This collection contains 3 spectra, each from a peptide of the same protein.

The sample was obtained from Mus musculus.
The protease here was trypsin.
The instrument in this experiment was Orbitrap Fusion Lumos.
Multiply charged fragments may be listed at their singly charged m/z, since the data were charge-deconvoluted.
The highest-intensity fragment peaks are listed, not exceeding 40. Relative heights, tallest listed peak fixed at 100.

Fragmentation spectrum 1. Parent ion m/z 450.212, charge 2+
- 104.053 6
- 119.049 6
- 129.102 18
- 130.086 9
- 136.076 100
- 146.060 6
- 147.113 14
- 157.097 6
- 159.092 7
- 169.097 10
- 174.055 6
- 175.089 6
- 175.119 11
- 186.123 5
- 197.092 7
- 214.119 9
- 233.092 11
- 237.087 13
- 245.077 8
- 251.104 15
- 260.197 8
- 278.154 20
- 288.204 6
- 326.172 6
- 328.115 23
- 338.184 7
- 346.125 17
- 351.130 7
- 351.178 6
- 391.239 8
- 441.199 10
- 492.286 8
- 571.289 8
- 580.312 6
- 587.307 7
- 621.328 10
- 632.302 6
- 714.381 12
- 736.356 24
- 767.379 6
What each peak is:
ion	m/z
y1 +K	147.113
y2 +M	278.154
y3 +L	391.239
y4 +T	492.286
y5 +E	621.328
y6 +D	736.356
y1-H2O	129.102
y1-NH3	130.086
a2	251.104
internal DE	245.077
internal DET-H2O	328.115
internal DET	346.125
immonium M	104.053
immonium Y	136.076
Proposed peptide: YDETLMK (high)

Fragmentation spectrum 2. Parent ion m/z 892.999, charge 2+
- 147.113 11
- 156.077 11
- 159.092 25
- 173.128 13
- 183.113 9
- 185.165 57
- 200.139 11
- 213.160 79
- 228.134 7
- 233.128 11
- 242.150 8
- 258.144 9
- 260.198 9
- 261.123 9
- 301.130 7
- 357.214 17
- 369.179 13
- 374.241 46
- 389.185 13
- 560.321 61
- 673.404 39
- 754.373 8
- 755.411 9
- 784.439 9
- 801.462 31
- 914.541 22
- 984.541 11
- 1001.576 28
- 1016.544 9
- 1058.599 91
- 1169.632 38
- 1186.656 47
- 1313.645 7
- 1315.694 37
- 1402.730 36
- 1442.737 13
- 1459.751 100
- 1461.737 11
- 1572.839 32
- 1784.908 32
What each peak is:
ion	m/z
y1 +K	147.113
y2 +I	260.198
y3 +N	374.241
y4 +W	560.321
y5 +L	673.404
y6 +Q	801.462
y7 +L	914.541
y8 +S	1001.576
y9 +G	1058.599
y10 +Q	1186.656
y11 +E	1315.694
y12 +S	1402.730
y13 +G	1459.751
y14 +L	1572.839
b2 +VL	213.160
b10	984.541
y3-NH3	357.214
y6-NH3	784.439
y10-NH3	1169.632
y13-NH3	1442.737
a2	185.165
internal NI-CO	200.139
internal NI	228.134
internal LQ	242.150
internal LGS	258.144
internal WN	301.130
immonium W	159.092
Proposed peptide: VLLGSEQGSLQLWNIK (high)

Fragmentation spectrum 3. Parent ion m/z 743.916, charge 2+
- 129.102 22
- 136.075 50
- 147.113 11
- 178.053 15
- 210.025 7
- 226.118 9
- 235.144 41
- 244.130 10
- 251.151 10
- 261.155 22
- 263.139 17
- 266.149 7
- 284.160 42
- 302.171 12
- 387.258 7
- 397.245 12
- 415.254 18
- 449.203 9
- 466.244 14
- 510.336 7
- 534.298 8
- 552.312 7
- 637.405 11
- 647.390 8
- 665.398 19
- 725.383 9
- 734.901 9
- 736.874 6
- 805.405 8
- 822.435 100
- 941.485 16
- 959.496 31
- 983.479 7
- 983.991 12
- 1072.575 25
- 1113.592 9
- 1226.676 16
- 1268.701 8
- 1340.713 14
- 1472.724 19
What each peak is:
ion	m/z
y1 +K	147.113
y2 +N	261.155
y6	725.383
y7 +P	822.435
y8 +H	959.496
y9 +L	1072.575
b3 +IST	302.171
b4 +I	415.254
b6 +LH	665.398
b10	1113.592
b11 +L	1226.676
b12 +N	1340.713
y1-H2O	129.102
y2-NH3	244.130
y7-NH3	805.405
y8-H2O	941.485
y11-H2O	1268.701
b3-H2O	284.160
b4-H2O	397.245
b6-H2O	647.390
a4	387.258
a6	637.405
internal LH	251.151
internal PSTY	449.203
immonium Y	136.075
Proposed peptide: ISTILHPSTYLNK (high)

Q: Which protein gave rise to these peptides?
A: WD repeat domain 36 (Wdr36, Q3TAQ9).

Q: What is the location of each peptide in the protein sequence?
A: ISTILHPSTYLNK (154-166), VLLGSEQGSLQLWNIK (167-182), YDETLMK (225-231).

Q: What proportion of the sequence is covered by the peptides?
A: Coverage = 36/899 residues = 4%.